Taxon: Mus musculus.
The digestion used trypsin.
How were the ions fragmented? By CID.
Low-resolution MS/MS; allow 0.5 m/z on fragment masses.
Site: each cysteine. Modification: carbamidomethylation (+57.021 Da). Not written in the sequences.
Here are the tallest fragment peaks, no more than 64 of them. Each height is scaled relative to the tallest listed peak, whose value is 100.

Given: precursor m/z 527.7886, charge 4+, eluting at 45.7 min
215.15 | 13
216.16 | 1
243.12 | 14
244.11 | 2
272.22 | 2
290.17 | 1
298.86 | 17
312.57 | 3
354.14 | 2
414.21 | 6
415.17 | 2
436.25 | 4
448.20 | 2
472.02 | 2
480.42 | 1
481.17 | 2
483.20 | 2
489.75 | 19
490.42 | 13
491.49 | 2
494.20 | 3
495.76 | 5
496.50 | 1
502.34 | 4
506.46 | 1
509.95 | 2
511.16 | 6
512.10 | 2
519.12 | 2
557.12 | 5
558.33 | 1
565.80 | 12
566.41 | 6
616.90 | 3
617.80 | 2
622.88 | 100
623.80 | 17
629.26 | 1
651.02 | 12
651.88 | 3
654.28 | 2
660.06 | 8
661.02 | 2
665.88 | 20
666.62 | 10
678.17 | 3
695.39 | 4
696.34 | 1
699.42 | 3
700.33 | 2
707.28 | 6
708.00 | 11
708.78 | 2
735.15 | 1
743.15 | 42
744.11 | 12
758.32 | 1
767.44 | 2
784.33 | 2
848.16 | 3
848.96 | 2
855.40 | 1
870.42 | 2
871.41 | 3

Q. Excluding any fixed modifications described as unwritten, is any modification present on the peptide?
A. No, none.

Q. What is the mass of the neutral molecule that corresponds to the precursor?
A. It comes to 2107.125 Da, via (m/z − 1.00728) × 4.

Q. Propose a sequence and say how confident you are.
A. LEGNPIALGKHPNSFICLK (99%)

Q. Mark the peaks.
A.
| m/z | ion |
|---|---|
| 767.44 | y6 |
| 651.02 | y11++ |
| 743.15 | y13++ |
| 848.16 | y15++ |
| 665.88 | y18+++ |
| 243.12 | b2 |
| 414.21 | b4 |
| 511.16 | b5 |
| 695.39 | b7 |
| 494.20 | b5-NH3 |
| 215.15 | a2 |
| 272.22 | a3 |
| 489.75 | y8++ or y13-H2O+++ |
| 565.80 | b11++ or y15+++ |
| 415.17 | b4 isotope |
| 512.10 | b5 isotope |
| 696.34 | b7 isotope |

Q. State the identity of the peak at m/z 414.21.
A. The peak at m/z 414.21 belongs to b4, i.e. the first 4 residues (LEGN), charge 1+.